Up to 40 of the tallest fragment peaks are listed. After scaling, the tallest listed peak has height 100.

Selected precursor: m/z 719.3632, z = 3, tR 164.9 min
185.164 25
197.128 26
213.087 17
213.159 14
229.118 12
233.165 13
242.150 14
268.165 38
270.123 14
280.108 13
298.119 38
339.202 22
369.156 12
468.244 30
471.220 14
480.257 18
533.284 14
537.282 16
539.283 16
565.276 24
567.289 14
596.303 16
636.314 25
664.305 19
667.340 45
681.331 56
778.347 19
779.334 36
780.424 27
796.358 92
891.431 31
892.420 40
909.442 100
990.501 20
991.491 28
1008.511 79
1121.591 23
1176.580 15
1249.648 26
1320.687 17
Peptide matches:
1. [-18.0106]-EWAPVAAEAGAIVIDNSSAFR: 75%
2. something unlisted: 25%
Measured neutral mass: 2155.068 Da
What each peak is: 185.16: internal IV-28, 197.13: internal PV, 213.16: internal IV, 229.12: internal ID, 242.15: internal VAA, 268.17: internal APV, 270.12: a2, 280.11: b2-18, 298.12: b2, 339.20: internal APVA, 369.16: b3, 468.24: internal PVAAE, 480.26: y4, 537.28: a5, 539.28: internal PVAAEA, 565.28: b5, 567.29: y5, 636.31: b6, 664.31: y6-17, 681.33: y6, 778.35: y7-18, 779.33: y7-17, 796.36: y7, 891.43: y8-18, 892.42: y8-17, 909.44: y8, 990.50: y9-18, 991.49: y9-17, 1008.51: y9, 1121.59: y10, 1249.65: y12, 1320.69: y13

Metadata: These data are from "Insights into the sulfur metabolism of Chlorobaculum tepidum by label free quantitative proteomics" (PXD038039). Derived from Chlorobaculum tepidum TLS. The protein sample was treated with trypsin for digestion. The fragments were produced by HCD.